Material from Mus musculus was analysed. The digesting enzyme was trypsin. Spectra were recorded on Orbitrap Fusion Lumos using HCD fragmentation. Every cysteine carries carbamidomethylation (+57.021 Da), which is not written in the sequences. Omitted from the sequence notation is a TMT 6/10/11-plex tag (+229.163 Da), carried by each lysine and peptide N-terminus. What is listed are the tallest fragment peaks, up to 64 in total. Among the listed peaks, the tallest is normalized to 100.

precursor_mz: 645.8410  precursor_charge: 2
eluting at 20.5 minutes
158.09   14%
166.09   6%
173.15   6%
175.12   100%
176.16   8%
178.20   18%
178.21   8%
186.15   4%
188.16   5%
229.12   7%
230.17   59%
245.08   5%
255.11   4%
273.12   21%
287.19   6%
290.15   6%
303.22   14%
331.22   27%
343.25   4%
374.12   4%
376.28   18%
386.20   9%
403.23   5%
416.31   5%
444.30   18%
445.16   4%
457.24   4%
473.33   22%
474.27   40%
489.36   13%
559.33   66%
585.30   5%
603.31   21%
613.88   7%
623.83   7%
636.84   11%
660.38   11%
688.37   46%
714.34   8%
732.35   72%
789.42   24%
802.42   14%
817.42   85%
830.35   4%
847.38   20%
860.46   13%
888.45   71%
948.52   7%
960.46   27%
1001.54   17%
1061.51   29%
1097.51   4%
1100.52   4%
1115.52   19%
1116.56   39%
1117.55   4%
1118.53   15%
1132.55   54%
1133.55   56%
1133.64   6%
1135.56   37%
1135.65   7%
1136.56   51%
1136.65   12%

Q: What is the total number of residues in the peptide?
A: It contains 9 residues.

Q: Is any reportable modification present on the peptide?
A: No, there is none to report.

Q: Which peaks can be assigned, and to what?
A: y1-NH3 at 158.09, y1 at 175.12, int. LD at 229.12, intact tag at 230.17, int. DE at 245.08, y2-NH3 at 273.12, y2 at 290.15, a1 at 303.22, b1 at 331.22, int. DEE at 374.12, y3-NH3 at 386.20, y3 at 403.23, a2 at 416.31, b2 at 444.30, int. DEEA at 445.16, y4-NH3 at 457.24, y4 at 474.27, b3 at 559.33, y5-H2O at 585.30, y5 at 603.31, prec-H2O^2+ at 636.84, a4 at 660.38, b4 at 688.37, y6-H2O at 714.34, y6 at 732.35, a5 at 789.42, b5 at 817.42, y7-NH3 at 830.35, y7 at 847.38, a6 at 860.46, b6 at 888.45, y8 at 960.46, b7 at 1001.54, b8 at 1116.56

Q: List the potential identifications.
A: TLDEEALDR (confidence 99%)

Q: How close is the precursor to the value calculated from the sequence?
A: Error +0.7 ppm vs. calculated m/z 645.8406.

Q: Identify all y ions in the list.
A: y1, y2, y3, y4, y5, y6, y7 and y8.

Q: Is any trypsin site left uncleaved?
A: No site was missed.